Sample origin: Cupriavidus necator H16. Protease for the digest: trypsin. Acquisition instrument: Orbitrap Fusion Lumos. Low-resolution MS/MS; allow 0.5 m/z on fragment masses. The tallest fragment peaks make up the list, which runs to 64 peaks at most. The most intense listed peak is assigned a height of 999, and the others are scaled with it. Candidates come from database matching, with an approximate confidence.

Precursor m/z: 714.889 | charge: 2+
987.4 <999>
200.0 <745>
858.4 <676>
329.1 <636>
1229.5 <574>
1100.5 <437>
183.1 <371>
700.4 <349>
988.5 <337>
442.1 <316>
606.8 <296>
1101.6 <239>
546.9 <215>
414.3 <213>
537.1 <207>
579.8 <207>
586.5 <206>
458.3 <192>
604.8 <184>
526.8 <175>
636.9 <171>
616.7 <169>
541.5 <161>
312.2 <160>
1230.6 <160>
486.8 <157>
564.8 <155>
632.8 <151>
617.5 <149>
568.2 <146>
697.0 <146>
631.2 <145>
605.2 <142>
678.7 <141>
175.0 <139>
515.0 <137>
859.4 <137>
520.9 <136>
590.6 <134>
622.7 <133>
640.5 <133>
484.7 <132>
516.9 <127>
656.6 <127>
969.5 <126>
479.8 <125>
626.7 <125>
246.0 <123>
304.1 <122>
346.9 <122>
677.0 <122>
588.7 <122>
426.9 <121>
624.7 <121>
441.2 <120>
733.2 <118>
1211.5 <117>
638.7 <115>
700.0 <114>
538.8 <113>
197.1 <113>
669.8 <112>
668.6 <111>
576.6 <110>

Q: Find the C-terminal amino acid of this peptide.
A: Arginine, R.

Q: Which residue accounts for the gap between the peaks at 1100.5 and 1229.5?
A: Observed 129.0, residue mass 129.0, matched to glutamate (E).

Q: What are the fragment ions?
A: 175.0 y1 +R; 246.0 y2 +A; 458.3 y4 +VL; 700.4 y6 +IE; 858.4 y8 +SA; 987.4 y9 +E; 1100.5 y10 +I; 1229.5 y11 +E; 200.0 b2 +AQ; 329.1 b3 +E; 442.1 b4 +I; 441.2 y4-NH3; 969.5 y9-H2O; 859.4 y8 M+1; 988.5 y9 M+1; 1101.6 y10 M+1; 1230.6 y11 M+1

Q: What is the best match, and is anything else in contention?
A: AQEIESAIEVLAR
Match confidence: 0.99

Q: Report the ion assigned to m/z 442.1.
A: At m/z 442.1: b4, corresponding to the first 4 residues (AQEI), charge 1+.